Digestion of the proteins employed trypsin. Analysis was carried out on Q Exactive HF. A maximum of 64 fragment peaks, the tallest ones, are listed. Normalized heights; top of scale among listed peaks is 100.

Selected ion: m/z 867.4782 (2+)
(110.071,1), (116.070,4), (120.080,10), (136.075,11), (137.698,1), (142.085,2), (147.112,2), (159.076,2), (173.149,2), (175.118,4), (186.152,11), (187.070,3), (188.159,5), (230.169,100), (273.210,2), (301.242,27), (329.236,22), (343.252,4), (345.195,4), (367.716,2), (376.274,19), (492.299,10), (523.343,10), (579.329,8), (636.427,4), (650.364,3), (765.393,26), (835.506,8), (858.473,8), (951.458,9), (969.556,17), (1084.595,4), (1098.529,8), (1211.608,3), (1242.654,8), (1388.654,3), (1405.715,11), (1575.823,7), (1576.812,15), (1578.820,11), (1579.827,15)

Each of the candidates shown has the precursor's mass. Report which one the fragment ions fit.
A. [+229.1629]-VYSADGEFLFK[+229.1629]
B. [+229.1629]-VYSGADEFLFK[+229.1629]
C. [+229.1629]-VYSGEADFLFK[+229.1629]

A. b and y ions matched to peaks: 15 for A, 11 for B and 13 for C.

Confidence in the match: near certain
Peak identities: 120.080 immonium F, 136.075 immonium Y, 159.076 internal SA, 187.070 internal AD, 230.169 whole tag, 301.242 a(1), 329.236 b(1), 376.274 y(1), 492.299 b(2), 523.343 y(2), 579.329 b(3), 636.427 y(3), 650.364 b(4), 765.393 b(5), 858.473 parent-H2O^2+, 951.458 b(7), 969.556 y(6), 1084.595 y(7), 1098.529 b(8), 1211.608 b(9), 1242.654 y(9), 1405.715 y(10)